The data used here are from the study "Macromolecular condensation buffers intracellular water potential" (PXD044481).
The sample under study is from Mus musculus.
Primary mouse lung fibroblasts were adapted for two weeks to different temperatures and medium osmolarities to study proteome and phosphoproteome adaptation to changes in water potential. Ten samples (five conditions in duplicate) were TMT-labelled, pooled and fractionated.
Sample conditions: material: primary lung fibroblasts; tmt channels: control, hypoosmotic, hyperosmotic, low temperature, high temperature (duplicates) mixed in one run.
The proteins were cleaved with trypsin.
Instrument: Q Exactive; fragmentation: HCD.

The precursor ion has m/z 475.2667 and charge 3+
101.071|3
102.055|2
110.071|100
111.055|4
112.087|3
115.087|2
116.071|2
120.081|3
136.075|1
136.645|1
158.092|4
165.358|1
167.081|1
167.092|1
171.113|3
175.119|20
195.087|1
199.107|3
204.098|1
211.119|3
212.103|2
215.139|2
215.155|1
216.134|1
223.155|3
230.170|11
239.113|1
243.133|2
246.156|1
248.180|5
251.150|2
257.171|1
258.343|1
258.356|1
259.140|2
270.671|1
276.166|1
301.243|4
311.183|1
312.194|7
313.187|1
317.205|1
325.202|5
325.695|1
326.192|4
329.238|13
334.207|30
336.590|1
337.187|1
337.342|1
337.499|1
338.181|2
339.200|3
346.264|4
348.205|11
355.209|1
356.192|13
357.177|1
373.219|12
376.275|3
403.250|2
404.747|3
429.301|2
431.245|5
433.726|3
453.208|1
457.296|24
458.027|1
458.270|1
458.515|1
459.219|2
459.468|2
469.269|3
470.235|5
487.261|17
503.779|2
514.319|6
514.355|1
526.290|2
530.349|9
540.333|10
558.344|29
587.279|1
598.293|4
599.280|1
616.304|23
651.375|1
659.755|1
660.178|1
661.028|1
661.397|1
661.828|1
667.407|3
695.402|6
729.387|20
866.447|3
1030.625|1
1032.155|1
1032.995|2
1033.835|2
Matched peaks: 175.119 (y1 +R), 276.166 (y2 +T), 373.219 (y3 +P), 487.261 (y4 +N), 616.304 (y5 +E), 729.387 (y6 +L), 866.447 (y7 +H), 433.726 (y7 2+), 329.238 (b1 +(+229.16)-V), 457.296 (b2 +Q), 558.344 (b3 +T), 695.402 (b4 +H), 348.205 (b4 2+), 404.747 (b5 2+ +L), 469.269 (b6 2+ +E), 526.290 (b7 2+ +N), 158.092 (y1-NH3), 259.140 (y2-NH3), 355.209 (y3-H2O), 356.192 (y3-NH3), 470.235 (y4-NH3), 598.293 (y5-H2O), 599.280 (y5-NH3), 540.333 (b3-H2O), 339.200 (b4-H2O 2+), 301.243 (a1), 429.301 (a2), 530.349 (a3), 667.407 (a4), 171.113 (internal-PT-CO), 199.107 (internal-PT), 211.119 (internal-TH-CO), 212.103 (internal-NP), 215.139 (internal-LE-CO), 223.155 (internal-HL-CO), 239.113 (internal-TH), 243.133 (internal-LE), 251.150 (internal-HL), 357.177 (internal-LEN), 101.071 (imm(Q)), 102.055 (imm(E)), 110.071 (imm(H)), 112.087 (imm(R-NH3)), 230.170 (intact tag)
Sequence: (+229.16)-VQTHLENPTR
Conf.: 0.99
Other contenders: none
Modified residues: a TMT 6/10/11-plex tag on the N-terminus
Elemental formula: C58[13C]4H103N18[15N]O19
Calculated mass: 1422.7782 Da
Error: +0.0 ppm
Share of listed intensity explained: 75%
Protein match: Transcription factor E3 (Tfe3, Q64092)
Order taken from the database: none